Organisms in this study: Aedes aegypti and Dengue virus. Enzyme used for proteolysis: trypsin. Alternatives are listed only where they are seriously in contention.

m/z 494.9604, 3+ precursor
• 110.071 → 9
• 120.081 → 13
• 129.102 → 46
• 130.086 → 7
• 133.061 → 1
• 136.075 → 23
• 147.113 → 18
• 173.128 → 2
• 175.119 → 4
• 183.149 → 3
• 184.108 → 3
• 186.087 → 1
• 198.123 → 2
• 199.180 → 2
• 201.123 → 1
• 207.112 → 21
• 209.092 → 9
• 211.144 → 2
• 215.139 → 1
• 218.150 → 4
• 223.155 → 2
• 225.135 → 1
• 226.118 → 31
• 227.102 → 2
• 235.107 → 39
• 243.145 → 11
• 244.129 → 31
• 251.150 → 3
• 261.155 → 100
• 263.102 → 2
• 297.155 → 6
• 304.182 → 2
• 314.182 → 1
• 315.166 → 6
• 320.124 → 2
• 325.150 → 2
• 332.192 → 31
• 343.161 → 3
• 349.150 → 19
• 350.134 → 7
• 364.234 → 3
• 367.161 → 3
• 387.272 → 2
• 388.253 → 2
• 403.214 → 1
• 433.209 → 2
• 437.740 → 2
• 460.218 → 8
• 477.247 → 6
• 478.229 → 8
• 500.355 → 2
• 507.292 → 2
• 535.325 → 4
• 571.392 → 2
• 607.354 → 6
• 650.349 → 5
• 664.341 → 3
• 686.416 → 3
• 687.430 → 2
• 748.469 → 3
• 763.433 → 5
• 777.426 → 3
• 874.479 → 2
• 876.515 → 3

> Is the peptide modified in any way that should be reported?
None.

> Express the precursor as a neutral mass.
1481.859 Da, i.e. (m/z − 1.00728) × 3.

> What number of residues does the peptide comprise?
Peptide length = 13 residues.

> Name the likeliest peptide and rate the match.
DKIIHIIDFGLAK
Probability: 0.99

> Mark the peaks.
Imm-H = 110.07 | Imm-F = 120.08 | y1-H2O = 129.10 | y1-NH3 = 130.09 | y1 = 147.11 | y2-NH3 = 201.12 | y2 = 218.15 | b2-H2O = 226.12 | b2-NH3 = 227.10 | b2 = 244.13 | b5++ = 304.18 | int. DFG = 320.12 | int. IIH = 364.23 | y4 = 388.25 | int. IDFG = 433.21 | y9++ = 507.29 | y5 = 535.33 | b5 = 607.35 | y6 = 650.35 | y7 = 763.43 | y8 = 876.52

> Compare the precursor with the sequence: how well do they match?
Computed m/z 494.9608, giving -0.8 ppm error.

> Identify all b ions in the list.
b2 and b5.